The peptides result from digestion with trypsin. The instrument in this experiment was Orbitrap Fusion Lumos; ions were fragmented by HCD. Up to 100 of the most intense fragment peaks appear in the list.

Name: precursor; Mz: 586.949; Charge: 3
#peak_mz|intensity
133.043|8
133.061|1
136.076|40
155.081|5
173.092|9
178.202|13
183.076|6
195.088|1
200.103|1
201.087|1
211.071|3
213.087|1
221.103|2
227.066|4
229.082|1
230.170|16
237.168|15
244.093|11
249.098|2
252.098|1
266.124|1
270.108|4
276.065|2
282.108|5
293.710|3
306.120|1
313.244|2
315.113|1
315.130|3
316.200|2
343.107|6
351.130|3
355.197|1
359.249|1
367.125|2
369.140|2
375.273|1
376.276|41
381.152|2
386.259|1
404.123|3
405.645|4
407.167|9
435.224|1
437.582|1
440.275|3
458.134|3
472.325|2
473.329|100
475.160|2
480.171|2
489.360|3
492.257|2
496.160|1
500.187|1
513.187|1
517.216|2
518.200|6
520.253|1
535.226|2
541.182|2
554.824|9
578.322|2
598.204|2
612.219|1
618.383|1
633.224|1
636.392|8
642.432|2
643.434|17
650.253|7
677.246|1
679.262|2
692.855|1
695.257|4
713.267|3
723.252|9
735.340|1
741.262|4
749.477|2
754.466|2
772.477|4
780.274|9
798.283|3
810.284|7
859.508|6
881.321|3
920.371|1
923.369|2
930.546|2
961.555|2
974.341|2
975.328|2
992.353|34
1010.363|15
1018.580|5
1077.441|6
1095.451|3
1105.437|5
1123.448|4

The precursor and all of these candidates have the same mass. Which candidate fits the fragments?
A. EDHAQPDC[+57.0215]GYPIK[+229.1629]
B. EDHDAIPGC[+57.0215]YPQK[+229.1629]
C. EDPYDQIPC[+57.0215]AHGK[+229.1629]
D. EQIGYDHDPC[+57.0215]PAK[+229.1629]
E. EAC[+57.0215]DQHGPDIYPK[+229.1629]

Final answer: E, EAC[+57.0215]DQHGPDIYPK[+229.1629]. b and y ions matched to peaks: 5 for A, 1 for B, 1 for C, 1 for D and 13 for E.

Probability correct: 99%
Annotation:
376.276  y1+
473.329  y2+
237.168  y2++
636.392  y3+
749.477  y4+
961.555  y6+
1018.580  y7+
578.322  y8++
520.253  y11+++
201.087  b2+
741.262  b6+
798.283  b7+
1010.363  b9+
1123.448  b10+
359.249  y1-NH3+
618.383  y3-H2O+
183.076  b2-H2O+
343.107  b3-H2O+
458.134  b4-H2O+
723.252  b6-H2O+
780.274  b7-H2O+
992.353  b9-H2O+
1105.437  b10-H2O+
173.092  a2+
713.267  a6+
1095.451  a10+
155.081  internal GP
195.088  internal HG
213.087  internal PD
244.093  internal DQ
266.124  internal QH
270.108  internal GPD
276.065  internal C[+57.0215]D
381.152  internal DQH
404.123  internal C[+57.0215]DQ
407.167  internal HGPD
475.160  internal AC[+57.0215]DQ
541.182  internal C[+57.0215]DQH
133.043  imm(C(cam))
136.076  imm(Y)
230.170  tag ion